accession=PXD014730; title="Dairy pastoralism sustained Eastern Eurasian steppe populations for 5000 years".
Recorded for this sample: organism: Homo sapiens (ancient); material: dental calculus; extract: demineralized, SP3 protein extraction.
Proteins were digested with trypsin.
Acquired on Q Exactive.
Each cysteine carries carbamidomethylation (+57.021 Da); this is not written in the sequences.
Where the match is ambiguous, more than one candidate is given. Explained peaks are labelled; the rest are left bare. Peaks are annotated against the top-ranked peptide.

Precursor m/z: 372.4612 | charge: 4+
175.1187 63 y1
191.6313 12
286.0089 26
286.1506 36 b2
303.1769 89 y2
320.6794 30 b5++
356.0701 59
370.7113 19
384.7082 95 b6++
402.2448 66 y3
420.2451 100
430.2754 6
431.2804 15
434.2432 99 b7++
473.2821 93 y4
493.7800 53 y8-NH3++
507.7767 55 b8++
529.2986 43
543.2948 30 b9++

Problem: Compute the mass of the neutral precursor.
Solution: Computed: 1485.816 Da. Method: (m/z − 1.00728) × 4.

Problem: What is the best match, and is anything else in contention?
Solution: REPTRQVFAVQR, probability 99%

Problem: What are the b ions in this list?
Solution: b2, b5, b6, b7, b8 and b9.

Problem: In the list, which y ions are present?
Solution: y1, y2, y3 and y4.

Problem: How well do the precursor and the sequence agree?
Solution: Since the calculated m/z is 372.4614, the error works out to -0.5 ppm.

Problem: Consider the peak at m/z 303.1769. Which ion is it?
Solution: Ion: y2. m/z: 303.1769. Corresponds to the last 2 residues (QR), charge 1+.